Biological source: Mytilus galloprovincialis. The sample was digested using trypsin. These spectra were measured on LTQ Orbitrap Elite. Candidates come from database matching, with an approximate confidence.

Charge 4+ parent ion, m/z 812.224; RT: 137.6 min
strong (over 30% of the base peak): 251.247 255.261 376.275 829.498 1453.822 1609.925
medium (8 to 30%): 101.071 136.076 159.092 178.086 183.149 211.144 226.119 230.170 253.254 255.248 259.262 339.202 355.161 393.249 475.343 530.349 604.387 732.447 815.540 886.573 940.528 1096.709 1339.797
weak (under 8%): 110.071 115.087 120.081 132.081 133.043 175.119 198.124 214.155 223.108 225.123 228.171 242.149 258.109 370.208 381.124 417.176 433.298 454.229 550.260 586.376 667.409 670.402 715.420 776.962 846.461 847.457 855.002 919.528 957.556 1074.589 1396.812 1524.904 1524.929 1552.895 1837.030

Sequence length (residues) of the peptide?
24 residues.

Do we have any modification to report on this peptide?
Yes, specifically a TMT 6/10/11-plex tag on the N-terminus, a TMT 6/10/11-plex tag on K2 and a TMT 6/10/11-plex tag on K24.

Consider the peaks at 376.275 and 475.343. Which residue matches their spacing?
Gap: 99.068 | Match: valine (V) | Residue mass: 99.068

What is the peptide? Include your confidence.
1. (+229.16)-IK(+229.16)DAPLQDGGVGVEPIQLQPQEVK(+229.16) (firm)

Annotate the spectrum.
376.275  y1
475.343  y2
604.387  y3
732.447  y4
829.498  y5
957.556  y6
815.540  b3
886.573  b4
1096.709  b6
1339.797  b8
670.402  b8(2+)
1396.812  b9
1453.822  b10
1552.895  b11
776.962  b11(2+)
1609.925  b12
855.002  b13(2+)
919.528  b14(2+)
586.376  y3-18
715.420  y4-17
940.528  y6-17
1524.904  a11
183.149  PL-28 internal
198.124  QP-28 internal
211.144  PL internal
214.155  LQ-28 internal
226.119  QP internal
242.149  LQ internal
258.109  QE internal
339.202  PLQ internal
355.161  PQE internal
370.208  QLQ internal
454.229  PLQD internal
101.071  Q immonium
230.170  tag ion

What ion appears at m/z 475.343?
mz=475.343; ion=y2; description=the last 2 residues (VK), charge 1+